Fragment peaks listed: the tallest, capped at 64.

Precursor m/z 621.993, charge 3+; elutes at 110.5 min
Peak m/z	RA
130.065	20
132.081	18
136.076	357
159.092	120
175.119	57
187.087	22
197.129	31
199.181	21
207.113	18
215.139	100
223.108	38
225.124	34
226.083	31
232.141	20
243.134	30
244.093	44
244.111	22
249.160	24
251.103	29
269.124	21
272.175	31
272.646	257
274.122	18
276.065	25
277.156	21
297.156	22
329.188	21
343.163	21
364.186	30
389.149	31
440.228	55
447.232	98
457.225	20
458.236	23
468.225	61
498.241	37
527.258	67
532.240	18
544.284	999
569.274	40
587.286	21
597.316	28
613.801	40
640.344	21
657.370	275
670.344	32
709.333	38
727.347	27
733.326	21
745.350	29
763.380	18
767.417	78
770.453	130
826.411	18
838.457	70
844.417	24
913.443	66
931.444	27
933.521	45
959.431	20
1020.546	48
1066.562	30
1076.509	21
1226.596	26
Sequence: ELGWTSAVSYILPGNTR
Match confidence: 0.99
Mods: none
Formula: C84H130N22O26
Calculated mass: 1862.9527 Da
Intensity explained: 76%
Bond coverage: 10 of 16
From protein: GCN5-related N-acetyltransferase (Pden_3879, A1B8V1)
Order taken from the database: E1-L2, G3-T5, S6-A7, G14-T16
Assigned peaks: y1 = 175.119, y4 = 447.232, y5 = 544.284, y5++ = 272.646, y6 = 657.370, y6++ = 329.188, y7 = 770.453, y8 = 933.521, y9 = 1020.546, b2 = 243.134, b5 = 587.286, b7 = 745.350, b8 = 844.417, y5-NH3 = 527.258, y6-NH3 = 640.344, b2-H2O = 225.124, b4-H2O = 468.225, b5-H2O = 569.274, b7-H2O = 727.347, b8-H2O = 826.411, b9-H2O = 913.443, b10-H2O = 1076.509, a2 = 215.139, int. SY-CO = 223.108, int. YI-CO = 249.160, int. SY = 251.103, int. PGN = 269.124, int. YI = 277.156, int. SYI = 364.186, imm. Y = 136.076, imm. W = 159.092

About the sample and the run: Species: Paracoccus denitrificans PD1222. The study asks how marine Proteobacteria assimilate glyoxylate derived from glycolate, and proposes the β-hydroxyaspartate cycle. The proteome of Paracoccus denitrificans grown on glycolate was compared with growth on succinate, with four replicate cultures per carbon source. Conditions of this sample: strain: PD1222; material: cells; time: mid-exponential phase; extract: SDS lysate, tryptic peptides (SP3). The enzyme used for digestion was trypsin. For these measurements the instrument was Q Exactive.